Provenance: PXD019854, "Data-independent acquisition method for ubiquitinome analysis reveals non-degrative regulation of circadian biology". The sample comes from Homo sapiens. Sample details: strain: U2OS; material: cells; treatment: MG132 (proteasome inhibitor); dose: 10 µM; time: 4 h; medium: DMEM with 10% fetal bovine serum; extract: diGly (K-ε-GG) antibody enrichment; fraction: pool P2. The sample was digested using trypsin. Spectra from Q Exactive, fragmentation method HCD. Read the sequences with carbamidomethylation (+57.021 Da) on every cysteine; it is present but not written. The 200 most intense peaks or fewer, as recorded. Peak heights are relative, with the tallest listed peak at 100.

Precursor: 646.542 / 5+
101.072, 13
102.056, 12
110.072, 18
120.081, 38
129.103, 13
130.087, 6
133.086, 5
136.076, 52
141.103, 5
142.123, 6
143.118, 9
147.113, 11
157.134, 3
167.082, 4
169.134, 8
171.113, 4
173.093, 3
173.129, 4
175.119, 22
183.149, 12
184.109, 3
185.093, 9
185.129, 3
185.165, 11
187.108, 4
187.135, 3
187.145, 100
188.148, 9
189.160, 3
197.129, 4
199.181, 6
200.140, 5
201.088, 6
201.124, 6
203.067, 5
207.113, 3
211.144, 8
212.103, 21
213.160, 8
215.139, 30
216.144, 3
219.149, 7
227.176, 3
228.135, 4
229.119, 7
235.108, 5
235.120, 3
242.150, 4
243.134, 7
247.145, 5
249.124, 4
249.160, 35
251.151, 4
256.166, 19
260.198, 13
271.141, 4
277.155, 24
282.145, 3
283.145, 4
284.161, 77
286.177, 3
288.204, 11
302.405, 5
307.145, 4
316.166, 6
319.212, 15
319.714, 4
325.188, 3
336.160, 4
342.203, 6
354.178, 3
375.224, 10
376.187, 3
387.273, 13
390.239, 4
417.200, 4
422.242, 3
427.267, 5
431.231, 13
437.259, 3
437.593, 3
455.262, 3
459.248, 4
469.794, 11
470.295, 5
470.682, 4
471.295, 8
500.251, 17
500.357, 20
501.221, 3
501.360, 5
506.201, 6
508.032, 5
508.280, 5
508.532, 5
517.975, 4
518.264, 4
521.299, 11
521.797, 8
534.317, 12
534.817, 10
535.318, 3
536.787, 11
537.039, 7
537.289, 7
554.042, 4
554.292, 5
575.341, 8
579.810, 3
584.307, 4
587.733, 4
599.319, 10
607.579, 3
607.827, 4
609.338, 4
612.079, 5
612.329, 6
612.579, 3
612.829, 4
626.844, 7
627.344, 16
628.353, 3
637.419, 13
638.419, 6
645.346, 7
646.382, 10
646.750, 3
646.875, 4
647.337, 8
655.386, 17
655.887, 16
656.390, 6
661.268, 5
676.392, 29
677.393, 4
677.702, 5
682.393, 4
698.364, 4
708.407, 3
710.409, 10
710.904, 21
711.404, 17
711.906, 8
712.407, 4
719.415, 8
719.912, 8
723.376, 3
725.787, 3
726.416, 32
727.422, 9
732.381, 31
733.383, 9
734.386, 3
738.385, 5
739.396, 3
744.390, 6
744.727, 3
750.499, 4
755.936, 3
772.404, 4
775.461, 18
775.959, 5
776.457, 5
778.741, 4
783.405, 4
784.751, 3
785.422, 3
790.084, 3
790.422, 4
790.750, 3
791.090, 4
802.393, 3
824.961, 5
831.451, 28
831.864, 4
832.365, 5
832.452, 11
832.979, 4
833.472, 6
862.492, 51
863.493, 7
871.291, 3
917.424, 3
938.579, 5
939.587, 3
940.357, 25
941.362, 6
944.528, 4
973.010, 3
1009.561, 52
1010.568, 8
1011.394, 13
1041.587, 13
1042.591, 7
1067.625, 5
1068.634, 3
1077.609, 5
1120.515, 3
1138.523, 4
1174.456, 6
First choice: AK[GG]LAEVLEAVM[Oxidation]PHLDQTPNPLVSSVFHR
Probability: 0.90
Mods: a diglycine remnant of ubiquitin on K2 and oxidation on M11; Elemental formula: C143H230N40O43S; Intensity explained: 17%; Cleavages seen: 10 of 27; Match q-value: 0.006; From protein: Ubiquitin conjugation factor E4 A (UBE4A, Q14139); Position in protein: 678-705; Neutral mass: 3227.674 Da; Residues the ladder does not order: A1-L3, A4-E5, L7-T17, P18-N19, S23-V25, F26-H27
Assigned peaks: imm F at 120.081, b6 at 726.416, y6 at 732.381, y7 at 831.451, y1 at 175.119, imm H at 110.072, b5 at 627.344, y9 at 1041.587, imm Q at 101.072, imm E at 102.056, y9++ at 521.299, y7 M+1 at 832.452, y6 M+1 at 733.383, b6 M+1 at 727.422, y9++ M+1 at 521.797, y9 M+1 at 1042.591, y11++ at 626.844, b3 at 427.267, y8 at 944.528, b5-H2O at 609.338, y3 at 459.248, b6-H2O at 708.407, b5 M+1 at 628.353, y6 M+2 at 734.386